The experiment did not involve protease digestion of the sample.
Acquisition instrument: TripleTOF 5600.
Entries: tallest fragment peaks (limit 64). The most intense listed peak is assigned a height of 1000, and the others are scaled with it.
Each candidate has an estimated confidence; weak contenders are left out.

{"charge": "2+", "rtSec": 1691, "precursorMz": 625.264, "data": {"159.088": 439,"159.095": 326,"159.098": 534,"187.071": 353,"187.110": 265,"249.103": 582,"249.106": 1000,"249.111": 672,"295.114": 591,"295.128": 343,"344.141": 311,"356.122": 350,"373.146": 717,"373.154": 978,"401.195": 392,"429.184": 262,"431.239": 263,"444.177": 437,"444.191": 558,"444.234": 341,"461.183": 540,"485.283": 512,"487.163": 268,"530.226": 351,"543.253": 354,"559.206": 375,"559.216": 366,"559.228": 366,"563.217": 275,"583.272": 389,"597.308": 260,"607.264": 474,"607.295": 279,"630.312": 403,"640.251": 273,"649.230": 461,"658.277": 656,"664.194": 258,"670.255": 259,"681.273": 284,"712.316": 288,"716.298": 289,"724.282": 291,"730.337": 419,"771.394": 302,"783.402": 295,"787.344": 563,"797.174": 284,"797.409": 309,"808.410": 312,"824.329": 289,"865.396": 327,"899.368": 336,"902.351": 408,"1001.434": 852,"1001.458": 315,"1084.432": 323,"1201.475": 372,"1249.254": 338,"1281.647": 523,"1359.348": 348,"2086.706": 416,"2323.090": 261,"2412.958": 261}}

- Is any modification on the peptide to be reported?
  The answer is no.

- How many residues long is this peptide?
  11 residues long.

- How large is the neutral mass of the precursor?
  Mass (neutral) 1248.513 Da, computed as (m/z − 1.00728) × 2.

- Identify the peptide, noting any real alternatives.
  DAWADVEDVTE
Probability correct: 99%

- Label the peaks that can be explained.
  [(187.071, "b2+"), (249.106, "y2+"), (373.154, "b3+"), (444.191, "b4+"), (559.216, "b5+"), (658.277, "b6+"), (902.351, "b8+"), (1001.434, "b9+")]

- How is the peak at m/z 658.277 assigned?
  That peak, m/z 658.277, is b6+: the first 6 residues (DAWADV), charge 1+.

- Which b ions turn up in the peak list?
  b2, b3, b4, b5, b6, b8 and b9.